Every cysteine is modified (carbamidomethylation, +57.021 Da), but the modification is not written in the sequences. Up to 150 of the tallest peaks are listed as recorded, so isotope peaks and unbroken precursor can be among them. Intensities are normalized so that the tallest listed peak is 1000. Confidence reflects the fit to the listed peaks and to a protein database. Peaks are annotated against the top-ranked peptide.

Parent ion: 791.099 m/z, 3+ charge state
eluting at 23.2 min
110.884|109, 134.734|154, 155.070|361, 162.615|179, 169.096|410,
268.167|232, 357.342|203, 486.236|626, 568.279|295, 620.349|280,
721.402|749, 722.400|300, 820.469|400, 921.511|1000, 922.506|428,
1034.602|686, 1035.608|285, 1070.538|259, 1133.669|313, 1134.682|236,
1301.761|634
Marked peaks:
* 620.35 = y5
* 721.40 = y6 +T
* 820.47 = y7 +V
* 921.51 = y8 +T
* 1034.60 = y9 +I
* 1133.67 = y10 +V
* 1301.76 = y12 +PA
* 1070.54 = b11
* 568.28 = b6-NH3
* 169.10 = int. PA
* 268.17 = int. PGL
* 486.24 = int. PGLAM[+15.9949]
* 722.40 = y6+i
* 1035.61 = y9+i
* 1134.68 = y10+i
Plausible peptides: {"VAANTQPGLAM[+15.9949]PAVITVTANRLF": "low", "VAANTQP[+15.9949]GLAMPAVITVTANRLF": "very low"}
The doubt is over which residue is modified.
Protein: Lipopolysaccharide-responsive and beige-like anchor protein (Lrba, Q9ESE1) | Species: Mus musculus | Measured neutral mass: 2370.275 Da

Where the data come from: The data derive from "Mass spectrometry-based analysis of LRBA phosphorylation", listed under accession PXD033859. Species: Mus musculus. Recorded for this sample: strain: HEK293T; extract: chymotrypsin digest. Protein digestion was performed with chymotrypsin. Acquired on Orbitrap Fusion Lumos.